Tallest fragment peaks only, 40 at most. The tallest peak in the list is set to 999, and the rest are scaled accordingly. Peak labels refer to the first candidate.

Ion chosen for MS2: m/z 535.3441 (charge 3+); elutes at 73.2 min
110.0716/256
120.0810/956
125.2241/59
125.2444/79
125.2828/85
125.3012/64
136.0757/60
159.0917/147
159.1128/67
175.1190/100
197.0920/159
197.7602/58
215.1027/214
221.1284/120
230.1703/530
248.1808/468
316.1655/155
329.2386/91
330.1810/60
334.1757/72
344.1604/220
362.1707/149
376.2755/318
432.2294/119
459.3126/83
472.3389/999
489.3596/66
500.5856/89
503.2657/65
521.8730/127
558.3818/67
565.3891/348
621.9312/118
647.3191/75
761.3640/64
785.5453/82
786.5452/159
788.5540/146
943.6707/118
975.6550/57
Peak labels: immonium F (120.0810), b2-H2O (197.0920), b2 (215.1027), cleaved tag (230.1703), a3 (334.1757), b3-H2O (344.1604), b3 (362.1707), y1 (376.2755), y4^2 (472.3389), y5^2 (521.8730), y6^2 (565.3891), y7^2 (621.9312), y4 (943.6707)
Top candidate: [Acetyl]-ATFISVPLK[TMT6plex]K[TMT6plex] (secure, 98%)
Modified residues: acetylation on the N-terminus, a TMT 6/10/11-plex tag on K9 and a TMT 6/10/11-plex tag on K10 | Chemical formula: C71[13C]8H132N14[15N]2O18 | Calculated mass: 1603.0115 Da | Mass error: -0.6 ppm | Cleavages seen: 6 of 9 | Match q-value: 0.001 | Precursor neutral mass: 1603.010 Da | Stretches of unproven order: A1-T2, P7-K9

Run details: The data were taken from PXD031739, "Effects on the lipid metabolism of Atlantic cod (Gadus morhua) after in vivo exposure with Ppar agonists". This sample is of Gadus morhua origin. Sample details: material: liver. The digestion used trypsin. Fragmentation was carried out by HCD, with Q Exactive as the instrument.